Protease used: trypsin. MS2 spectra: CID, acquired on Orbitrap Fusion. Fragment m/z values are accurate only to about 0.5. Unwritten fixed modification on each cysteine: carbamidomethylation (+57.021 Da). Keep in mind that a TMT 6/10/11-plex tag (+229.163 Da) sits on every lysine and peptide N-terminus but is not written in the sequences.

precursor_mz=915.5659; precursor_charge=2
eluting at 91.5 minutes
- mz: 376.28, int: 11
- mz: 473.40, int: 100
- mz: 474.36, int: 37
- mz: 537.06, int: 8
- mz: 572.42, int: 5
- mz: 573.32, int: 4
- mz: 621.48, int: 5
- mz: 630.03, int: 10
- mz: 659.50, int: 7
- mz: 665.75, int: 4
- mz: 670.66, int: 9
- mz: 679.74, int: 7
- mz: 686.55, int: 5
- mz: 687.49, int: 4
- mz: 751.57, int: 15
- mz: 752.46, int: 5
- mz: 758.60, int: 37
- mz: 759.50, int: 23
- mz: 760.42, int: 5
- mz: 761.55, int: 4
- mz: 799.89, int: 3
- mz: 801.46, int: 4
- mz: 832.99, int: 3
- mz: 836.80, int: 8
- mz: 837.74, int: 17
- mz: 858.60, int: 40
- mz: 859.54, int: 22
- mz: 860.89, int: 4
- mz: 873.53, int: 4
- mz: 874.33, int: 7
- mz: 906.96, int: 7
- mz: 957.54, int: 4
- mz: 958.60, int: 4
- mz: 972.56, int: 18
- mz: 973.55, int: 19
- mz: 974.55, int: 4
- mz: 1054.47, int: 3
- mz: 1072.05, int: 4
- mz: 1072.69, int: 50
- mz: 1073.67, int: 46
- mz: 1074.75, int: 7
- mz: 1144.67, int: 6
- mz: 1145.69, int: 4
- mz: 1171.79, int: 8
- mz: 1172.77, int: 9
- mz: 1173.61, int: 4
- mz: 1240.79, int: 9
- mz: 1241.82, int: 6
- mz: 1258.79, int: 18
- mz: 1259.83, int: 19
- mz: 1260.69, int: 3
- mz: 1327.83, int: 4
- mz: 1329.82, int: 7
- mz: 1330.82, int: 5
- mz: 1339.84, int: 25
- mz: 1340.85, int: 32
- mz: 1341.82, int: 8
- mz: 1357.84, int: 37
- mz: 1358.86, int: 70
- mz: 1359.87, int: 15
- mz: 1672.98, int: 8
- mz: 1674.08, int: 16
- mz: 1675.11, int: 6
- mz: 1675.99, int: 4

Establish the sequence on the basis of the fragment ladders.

The 2+ precursor at m/z 915.5659 corresponds to a neutral mass of 1829.117 Da.

For the y series, read from the C-terminus and start from water plus a proton (19.018):
y1 376.28: +357.26 = K(+229.16)
y2 473.40: +97.12 = P
y3 572.42: +99.02 = V
y4 659.50: +87.08 = S
y5 758.60: +99.10 = V
y6 873.53: +114.93 = D
y7 972.56: +99.03 = V
y9 1144.67: +172.11 = a gap consistent with A + T, or D + G
Last y -> MH+ (whole peptide): 685.45 = a gap consistent with K(+229.16) + V, after taking off the terminal +229.16

Reading the b ions from the N-terminus, with a proton (1.007) as the start:
b2 686.55: +685.54 = a gap consistent with K(+229.16) + V, after taking off the terminal +229.16
b4 858.60: +172.05 = a gap consistent with A + T, or D + G
b5 957.54: +98.94 = V
b6 1072.69: +115.15 = D
b7 1171.79: +99.10 = V
b8 1258.79: +87.00 = S
b9 1357.84: +99.05 = V
MH+ less water exceeds the last b ion by 454.27, corresponding to a gap consistent with K(+229.16) + P

From these steps alone: (685.54 Da)(172.05 Da)VDVSVPK.

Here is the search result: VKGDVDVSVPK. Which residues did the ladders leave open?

The gap of 685.54 is [TMT6plex]-VK[TMT6plex], calculated 685.489.
The gap of 172.05 is GD, calculated 172.048.
Whole peptide: calculated 1829.123 Da, measured 1829.117.

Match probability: 99%
Peak assignments:
* 376.28 = y_1
* 473.40 = y_2
* 474.36 = y_2 isotope
* 572.42 = y_3
* 630.03 = b_8^2+
* 659.50 = y_4
* 670.66 = b_9-H2O^2+
* 686.55 = b_2
* 751.57 = y_10^2+
* 758.60 = y_5
* 759.50 = y_5 isotope
* 858.60 = b_4
* 859.54 = b_4 isotope
* 873.53 = y_6
* 957.54 = b_5
* 972.56 = y_7
* 1072.69 = b_6
* 1144.67 = y_9
* 1145.69 = y_9 isotope
* 1171.79 = b_7
* 1240.79 = b_8-H2O
* 1258.79 = b_8
* 1329.82 = a_9
* 1339.84 = b_9-H2O
* 1340.85 = b_9-NH3
* 1341.82 = b_9-NH3 isotope
* 1357.84 = b_9